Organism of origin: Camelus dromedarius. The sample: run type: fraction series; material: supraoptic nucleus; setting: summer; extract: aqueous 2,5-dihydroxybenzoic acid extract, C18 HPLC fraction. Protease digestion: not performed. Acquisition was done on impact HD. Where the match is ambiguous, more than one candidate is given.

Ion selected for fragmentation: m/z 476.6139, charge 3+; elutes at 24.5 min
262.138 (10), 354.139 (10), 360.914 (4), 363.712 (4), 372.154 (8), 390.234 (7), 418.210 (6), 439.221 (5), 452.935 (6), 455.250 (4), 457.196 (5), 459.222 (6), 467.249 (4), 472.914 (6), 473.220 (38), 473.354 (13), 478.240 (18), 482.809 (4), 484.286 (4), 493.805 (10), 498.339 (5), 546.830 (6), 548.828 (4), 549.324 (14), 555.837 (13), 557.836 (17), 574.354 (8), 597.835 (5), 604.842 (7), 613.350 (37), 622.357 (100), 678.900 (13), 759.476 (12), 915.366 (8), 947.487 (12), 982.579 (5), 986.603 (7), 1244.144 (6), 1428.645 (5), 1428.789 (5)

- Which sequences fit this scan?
  * AIEQNLGKALKKD	secure, 99%

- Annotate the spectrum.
  262.138 y2; 354.139 int(EQN-H2O); 372.154 int(EQN); 390.234 y3; 452.935 y12^3+; 493.805 y9^2+; 548.828 y10-H2O^2+; 549.324 y10-NH3^2+; 557.836 y10^2+; 574.354 y5; 613.350 y11-H2O^2+; 622.357 y11^2+; 678.900 y12^2+; 759.476 y7; 986.603 y9